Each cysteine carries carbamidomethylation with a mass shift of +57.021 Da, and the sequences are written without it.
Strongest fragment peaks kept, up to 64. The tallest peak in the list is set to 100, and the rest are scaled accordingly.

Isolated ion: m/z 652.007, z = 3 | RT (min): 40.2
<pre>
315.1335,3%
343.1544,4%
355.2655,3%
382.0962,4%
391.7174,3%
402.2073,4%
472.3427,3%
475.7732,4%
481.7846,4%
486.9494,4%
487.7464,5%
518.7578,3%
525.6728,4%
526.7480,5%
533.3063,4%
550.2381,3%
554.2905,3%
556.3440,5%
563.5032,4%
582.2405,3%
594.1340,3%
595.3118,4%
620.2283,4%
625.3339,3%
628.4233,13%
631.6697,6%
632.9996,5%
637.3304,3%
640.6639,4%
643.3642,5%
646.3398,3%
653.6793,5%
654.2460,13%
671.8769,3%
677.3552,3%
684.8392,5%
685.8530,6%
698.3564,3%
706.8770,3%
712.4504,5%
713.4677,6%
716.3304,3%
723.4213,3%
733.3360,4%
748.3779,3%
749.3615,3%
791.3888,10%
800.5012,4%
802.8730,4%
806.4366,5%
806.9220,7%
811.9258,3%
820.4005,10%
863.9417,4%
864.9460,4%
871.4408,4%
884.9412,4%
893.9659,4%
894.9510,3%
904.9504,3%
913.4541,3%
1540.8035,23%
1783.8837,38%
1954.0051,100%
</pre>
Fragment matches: no assignments
Sequence: unknown
Observed mass: 1952.999 Da

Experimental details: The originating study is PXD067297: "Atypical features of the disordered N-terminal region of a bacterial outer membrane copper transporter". The sample comes from Caulobacter vibrioides NA1000. Conditions of this sample: strain: NA1000; medium: PYE. Proteolysis was carried out with trypsin. What were the spectra measured on? timsTOF Pro.